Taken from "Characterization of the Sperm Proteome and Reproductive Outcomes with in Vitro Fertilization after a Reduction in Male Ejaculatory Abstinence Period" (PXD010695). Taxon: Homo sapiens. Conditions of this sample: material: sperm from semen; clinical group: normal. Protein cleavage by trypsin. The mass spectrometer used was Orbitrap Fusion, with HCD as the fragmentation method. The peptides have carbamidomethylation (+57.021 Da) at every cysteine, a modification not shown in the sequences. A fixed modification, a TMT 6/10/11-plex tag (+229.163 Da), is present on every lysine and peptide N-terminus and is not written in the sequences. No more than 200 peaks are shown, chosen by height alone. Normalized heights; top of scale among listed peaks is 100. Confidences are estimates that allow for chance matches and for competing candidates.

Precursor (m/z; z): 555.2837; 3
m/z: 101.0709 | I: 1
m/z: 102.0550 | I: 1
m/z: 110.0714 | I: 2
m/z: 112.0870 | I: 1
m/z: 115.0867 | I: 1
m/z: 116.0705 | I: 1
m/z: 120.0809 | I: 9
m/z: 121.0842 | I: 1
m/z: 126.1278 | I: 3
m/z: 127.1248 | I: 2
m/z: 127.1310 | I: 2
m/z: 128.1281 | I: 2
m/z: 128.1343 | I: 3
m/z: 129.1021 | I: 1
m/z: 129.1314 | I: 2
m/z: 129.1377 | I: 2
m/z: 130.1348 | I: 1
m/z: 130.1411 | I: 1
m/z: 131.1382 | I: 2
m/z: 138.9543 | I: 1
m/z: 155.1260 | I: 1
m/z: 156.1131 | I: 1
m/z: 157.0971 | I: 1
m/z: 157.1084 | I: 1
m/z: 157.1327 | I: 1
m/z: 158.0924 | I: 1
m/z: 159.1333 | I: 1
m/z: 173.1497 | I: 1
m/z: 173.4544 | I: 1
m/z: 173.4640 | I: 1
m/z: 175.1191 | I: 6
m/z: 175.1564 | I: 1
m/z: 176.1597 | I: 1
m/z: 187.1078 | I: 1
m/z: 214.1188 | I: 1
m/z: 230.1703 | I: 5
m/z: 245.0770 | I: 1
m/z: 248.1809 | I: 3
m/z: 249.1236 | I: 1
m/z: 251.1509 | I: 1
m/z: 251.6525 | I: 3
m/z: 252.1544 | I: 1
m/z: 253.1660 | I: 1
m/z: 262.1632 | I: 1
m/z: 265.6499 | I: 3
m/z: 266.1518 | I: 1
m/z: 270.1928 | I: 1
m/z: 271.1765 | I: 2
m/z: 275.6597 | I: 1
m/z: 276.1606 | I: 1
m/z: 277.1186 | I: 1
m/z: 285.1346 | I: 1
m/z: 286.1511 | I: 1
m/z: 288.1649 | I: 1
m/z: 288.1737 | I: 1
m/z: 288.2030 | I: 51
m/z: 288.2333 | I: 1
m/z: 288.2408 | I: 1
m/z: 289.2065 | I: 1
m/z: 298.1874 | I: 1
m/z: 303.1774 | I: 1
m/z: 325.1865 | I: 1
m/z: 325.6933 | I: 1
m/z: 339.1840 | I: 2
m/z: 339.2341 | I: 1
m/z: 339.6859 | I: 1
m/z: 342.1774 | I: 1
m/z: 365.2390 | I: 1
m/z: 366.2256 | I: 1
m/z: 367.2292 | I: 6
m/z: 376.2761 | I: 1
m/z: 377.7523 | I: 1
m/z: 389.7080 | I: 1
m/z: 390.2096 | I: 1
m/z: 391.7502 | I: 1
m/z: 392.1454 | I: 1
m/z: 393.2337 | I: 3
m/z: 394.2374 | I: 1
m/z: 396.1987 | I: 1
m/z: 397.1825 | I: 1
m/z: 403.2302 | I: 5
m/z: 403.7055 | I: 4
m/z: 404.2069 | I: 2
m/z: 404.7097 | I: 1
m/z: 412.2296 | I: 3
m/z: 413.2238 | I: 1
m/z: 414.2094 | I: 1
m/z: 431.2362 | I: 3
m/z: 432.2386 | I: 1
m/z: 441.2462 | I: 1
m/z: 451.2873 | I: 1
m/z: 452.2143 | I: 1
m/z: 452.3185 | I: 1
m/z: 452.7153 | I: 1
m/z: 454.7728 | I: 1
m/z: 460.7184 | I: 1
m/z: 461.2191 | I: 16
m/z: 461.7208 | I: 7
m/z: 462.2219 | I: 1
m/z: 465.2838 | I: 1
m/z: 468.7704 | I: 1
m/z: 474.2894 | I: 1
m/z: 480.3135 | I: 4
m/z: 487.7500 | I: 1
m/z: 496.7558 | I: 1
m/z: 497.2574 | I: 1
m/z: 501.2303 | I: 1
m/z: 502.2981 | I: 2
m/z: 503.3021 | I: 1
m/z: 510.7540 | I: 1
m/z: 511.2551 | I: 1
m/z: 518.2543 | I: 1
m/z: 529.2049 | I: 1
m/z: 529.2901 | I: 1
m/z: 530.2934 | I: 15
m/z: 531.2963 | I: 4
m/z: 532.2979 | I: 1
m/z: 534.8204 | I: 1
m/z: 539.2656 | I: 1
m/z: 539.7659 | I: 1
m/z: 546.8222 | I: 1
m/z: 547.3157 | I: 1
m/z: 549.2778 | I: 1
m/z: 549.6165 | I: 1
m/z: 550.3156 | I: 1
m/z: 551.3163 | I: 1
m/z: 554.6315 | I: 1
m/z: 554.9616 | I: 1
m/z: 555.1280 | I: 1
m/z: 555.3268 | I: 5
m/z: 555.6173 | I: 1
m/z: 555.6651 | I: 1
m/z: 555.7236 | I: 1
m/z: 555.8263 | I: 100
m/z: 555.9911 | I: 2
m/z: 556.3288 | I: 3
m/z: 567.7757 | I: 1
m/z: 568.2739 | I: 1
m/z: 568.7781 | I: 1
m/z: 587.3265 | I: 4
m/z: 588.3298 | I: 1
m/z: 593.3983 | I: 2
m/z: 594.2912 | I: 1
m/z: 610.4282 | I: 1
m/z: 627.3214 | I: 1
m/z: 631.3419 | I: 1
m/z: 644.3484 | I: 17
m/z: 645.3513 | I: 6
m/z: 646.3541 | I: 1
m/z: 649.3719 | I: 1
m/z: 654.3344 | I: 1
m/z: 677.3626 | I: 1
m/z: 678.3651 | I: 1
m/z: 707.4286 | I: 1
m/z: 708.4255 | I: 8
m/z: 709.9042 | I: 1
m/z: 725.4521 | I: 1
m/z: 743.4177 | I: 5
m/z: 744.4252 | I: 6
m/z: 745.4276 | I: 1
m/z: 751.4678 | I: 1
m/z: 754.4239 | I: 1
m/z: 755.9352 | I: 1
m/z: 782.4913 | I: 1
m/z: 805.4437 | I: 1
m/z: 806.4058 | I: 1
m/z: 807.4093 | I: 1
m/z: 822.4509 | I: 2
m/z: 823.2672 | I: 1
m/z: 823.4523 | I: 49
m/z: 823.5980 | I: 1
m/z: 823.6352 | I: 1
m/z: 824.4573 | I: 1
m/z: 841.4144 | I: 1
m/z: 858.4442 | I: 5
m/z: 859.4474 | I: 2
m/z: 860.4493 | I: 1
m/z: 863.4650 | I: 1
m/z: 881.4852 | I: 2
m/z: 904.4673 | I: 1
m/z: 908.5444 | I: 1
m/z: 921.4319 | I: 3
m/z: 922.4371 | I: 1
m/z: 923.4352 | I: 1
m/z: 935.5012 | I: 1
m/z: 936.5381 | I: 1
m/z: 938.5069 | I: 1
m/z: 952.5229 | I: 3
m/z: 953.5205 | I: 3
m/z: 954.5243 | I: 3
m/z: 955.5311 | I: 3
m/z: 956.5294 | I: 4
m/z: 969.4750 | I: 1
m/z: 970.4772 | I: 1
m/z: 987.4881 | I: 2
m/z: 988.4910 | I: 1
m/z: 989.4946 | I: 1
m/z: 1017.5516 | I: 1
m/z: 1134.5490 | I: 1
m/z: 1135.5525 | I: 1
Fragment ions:
* 101.0709 = imm. Q
* 102.0550 = imm. E
* 110.0714 = imm. H
* 112.0870 = imm. R-NH3
* 120.0809 = imm. F
* 121.0842 = imm. F isotope
* 126.1278 = tag reporter
* 127.1248 = tag reporter
* 127.1310 = tag reporter
* 128.1281 = tag reporter
* 128.1343 = tag reporter
* 129.1314 = tag reporter
* 129.1377 = tag reporter
* 130.1348 = tag reporter
* 130.1411 = tag reporter
* 131.1382 = tag reporter
* 157.1084 = y1-H2O
* 158.0924 = y1-NH3
* 175.1191 = y1
* 214.1188 = int(VGG)
* 230.1703 = intact tag
* 265.6499 = b2++
* 266.1518 = b2++ isotope
* 286.1511 = y3-NH3
* 303.1774 = y3
* 339.1840 = b3++
* 339.6859 = b3++ isotope
* 342.1774 = int(GGVQ)
* 365.2390 = a1
* 392.1454 = int(FED)
* 393.2337 = b1
* 394.2374 = b1 isotope
* 403.7055 = b4++
* 404.2069 = b4++ isotope
* 404.7097 = b4++ 2nd isotope
* 413.2238 = y4-H2O
* 414.2094 = y4-NH3
* 431.2362 = y4
* 432.2386 = y4 isotope
* 452.2143 = b5-H2O++
* 452.7153 = b5-H2O++ isotope
* 461.2191 = b5++
* 461.7208 = b5++ isotope
* 462.2219 = b5++ 2nd isotope
* 502.2981 = a2
* 503.3021 = a2 isotope
* 510.7540 = b6++
* 511.2551 = b6++ isotope
* 529.2049 = int(HFED)
* 530.2934 = b2
* 531.2963 = b2 isotope
* 532.2979 = b2 2nd isotope
* 539.2656 = b7++
* 539.7659 = b7++ isotope
* 549.2778 = precursor-H2O+++
* 549.6165 = precursor-H2O+++ isotope
* 567.7757 = b8++
* 568.2739 = b8++ isotope
* 568.7781 = b8++ 2nd isotope
* 587.3265 = y6
* 588.3298 = y6 isotope
* 627.3214 = y7-NH3
* 644.3484 = y7
* 645.3513 = y7 isotope
* 646.3541 = y7 2nd isotope
* 649.3719 = a3
* 677.3626 = b3
* 678.3651 = b3 isotope
* 743.4177 = y8
* 806.4058 = b4
* 807.4093 = b4 isotope
* 841.4144 = y9-NH3
* 858.4442 = y9
* 859.4474 = y9 isotope
* 860.4493 = y9 2nd isotope
* 921.4319 = b5
* 922.4371 = b5 isotope
* 923.4352 = b5 2nd isotope
* 969.4750 = y10-H2O
* 970.4772 = y10-H2O isotope
* 987.4881 = y10
* 988.4910 = y10 isotope
* 989.4946 = y10 2nd isotope
* 1134.5490 = b8
* 1135.5525 = b8 isotope
Best hit: YHFEDVGGVQGAR 0.99
Chemical formula: C71[13C]4H111N20[15N]O22 | Mass error: -1.5 ppm | Intensity explained: 36% | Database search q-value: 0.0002 | Protein match: Ran guanine nucleotide release factor (RANGRF, Q9HD47) | Species: Homo sapiens | Residues whose order the peaks leave open: G11-A12
Likely also present: HILDDIR (2+), giving y2 288.2030, y3 403.2302, b2 480.3135, y4 518.2543, b3 593.3983, y5 631.3419, b4 708.4255, y6 744.4252, b5 823.4523, b6 936.5381